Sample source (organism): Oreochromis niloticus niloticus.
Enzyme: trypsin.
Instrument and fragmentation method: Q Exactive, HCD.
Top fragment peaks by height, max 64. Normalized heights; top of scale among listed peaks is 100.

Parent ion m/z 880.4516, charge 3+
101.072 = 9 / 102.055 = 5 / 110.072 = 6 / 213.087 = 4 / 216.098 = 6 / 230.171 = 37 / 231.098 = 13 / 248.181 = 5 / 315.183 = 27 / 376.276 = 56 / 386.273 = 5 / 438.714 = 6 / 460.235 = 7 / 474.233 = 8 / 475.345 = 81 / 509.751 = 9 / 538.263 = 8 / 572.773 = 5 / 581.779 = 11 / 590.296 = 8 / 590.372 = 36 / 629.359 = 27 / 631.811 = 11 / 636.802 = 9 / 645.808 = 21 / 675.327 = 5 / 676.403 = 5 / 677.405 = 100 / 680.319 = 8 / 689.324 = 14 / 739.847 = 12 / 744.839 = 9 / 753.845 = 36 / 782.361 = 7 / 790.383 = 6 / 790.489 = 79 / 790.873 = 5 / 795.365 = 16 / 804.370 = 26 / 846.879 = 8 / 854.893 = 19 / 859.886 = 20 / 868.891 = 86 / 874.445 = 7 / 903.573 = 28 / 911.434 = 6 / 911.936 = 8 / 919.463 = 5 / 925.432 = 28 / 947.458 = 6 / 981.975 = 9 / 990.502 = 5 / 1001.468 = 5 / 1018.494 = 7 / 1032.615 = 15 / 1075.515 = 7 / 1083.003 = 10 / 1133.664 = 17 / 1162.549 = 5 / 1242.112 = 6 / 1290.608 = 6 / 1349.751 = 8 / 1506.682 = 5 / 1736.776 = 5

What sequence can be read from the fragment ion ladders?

The precursor m/z of 880.4516 at charge 3+ translates to a neutral mass of 2638.333 Da.

y ladder as read from the C-terminus, with water plus a proton (19.018) as the base:
y1 376.276: +357.258 = K(+229.16)
y2 475.345: +99.069 = V
y3 590.372: +115.027 = D
y4 677.405: +87.033 = S
y5 790.489: +113.084 = L/I
y6 903.573: +113.084 = L/I
y7 1032.615: +129.042 = E
y8 1133.664: +101.049 = T
y10 1349.751: +216.087 = a gap that could be D + T, or E + S
Mass difference, last y ion to MH+: 1289.59 = residues not identified by this step

b-ion series, N-terminus onward, starting at 1.007 (a proton):
b1 386.273: +385.266 = R with the terminal +229.16
b3 629.359: +243.086 = a gap that could be D + Q, or E + N, or G + W
b ion 947.458: +318.099 = residues not identified by this step
b ion 1018.494: +71.036 = A
b ion 1075.515: +57.021 = G
b ion 1162.549: +87.034 = S
b ion 1290.608: +128.059 = Q
b ion 1506.682: +216.074 = a gap that could be D + T, or E + S
b ion 1736.776: +230.094 = a gap that could be E + T, or M + V

These singly charged ions give only part of the sequence: [TMT6plex]-R[243.086][318.099]AGSQ[216.074]TELLSDVK[TMT6plex]. Mass does not tell L from I, so L stands for either.

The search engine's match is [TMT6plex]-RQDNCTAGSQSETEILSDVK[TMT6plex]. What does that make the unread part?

243.086 Da is QD, whose residues add up to 243.086.
318.099 Da is NCT, whose residues add up to 318.100.
216.074 Da is SE, whose residues add up to 216.075.
The whole peptide comes to 2638.327 Da, against 2638.333 measured.

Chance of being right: 0.99
Fragment annotation:
101.072 immonium Q
102.055 immonium E
213.087 internal ET-H2O
216.098 internal SQ
230.171 intact tag
231.098 internal ET
315.183 b3 2+
376.276 y1
386.273 b1
474.233 b6 2+
475.345 y2
509.751 b7 2+
538.263 b8 2+
572.773 b9-H2O 2+
581.779 b9 2+
590.372 y3
629.359 b3
636.802 b10-H2O 2+
645.808 b10 2+
677.405 y4
680.319 b11-H2O 2+
689.324 b11 2+
744.839 b12-H2O 2+
753.845 b12 2+
790.489 y5
795.365 b13-H2O 2+
804.370 b13 2+
859.886 b14-H2O 2+
868.891 b14 2+
874.445 prec-H2O 3+
903.573 y6
919.463 a6
925.432 b15 2+
947.458 b6
981.975 b16 2+
990.502 a7
1001.468 b7-NH3
1018.494 b7
1032.615 y7
1075.515 b8
1083.003 b18 2+
1133.664 y8
1162.549 b9
1290.608 b10
1349.751 y10
1506.682 b12
1736.776 b14